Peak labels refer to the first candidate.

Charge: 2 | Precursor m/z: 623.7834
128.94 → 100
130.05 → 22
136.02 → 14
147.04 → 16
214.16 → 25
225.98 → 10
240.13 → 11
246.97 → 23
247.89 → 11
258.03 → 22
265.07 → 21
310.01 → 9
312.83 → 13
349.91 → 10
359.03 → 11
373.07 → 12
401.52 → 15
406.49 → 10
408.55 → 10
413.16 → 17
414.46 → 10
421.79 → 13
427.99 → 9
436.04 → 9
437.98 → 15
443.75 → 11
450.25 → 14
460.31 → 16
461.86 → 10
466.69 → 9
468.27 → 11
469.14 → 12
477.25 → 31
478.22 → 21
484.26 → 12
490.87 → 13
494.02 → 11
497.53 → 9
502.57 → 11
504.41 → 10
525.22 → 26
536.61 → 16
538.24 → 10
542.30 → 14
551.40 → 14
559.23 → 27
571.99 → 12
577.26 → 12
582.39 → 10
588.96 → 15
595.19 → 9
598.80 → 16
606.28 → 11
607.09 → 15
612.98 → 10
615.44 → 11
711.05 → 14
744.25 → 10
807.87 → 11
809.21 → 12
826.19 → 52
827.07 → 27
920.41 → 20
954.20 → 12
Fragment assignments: 128.94 y1-H2O, 136.02 imm(Y), 147.04 y1, 265.07 a2, 373.07 y3-NH3, 477.25 y4, 559.23 y9^2, 606.28 b5-NH3 or y5-H2O, 826.19 y7, 827.07 y7 isotope, 954.20 y8 or b8-NH3
Peptide: EYKDSFSNEK
ID confidence: firm
Precursor error: +0.7 ppm

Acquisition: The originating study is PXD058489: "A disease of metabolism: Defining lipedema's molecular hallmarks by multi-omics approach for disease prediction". Derived from Homo sapiens. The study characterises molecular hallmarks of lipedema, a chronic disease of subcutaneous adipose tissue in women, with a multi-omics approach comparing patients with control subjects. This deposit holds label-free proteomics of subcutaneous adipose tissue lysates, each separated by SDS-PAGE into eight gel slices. Recorded for this sample: run type: fraction series; material: subcutaneous adipose tissue; fraction: gel slice 1. The protease used was trypsin. These spectra were measured on Orbitrap Fusion Lumos. MS2 resolution: low (0.5 m/z tolerance).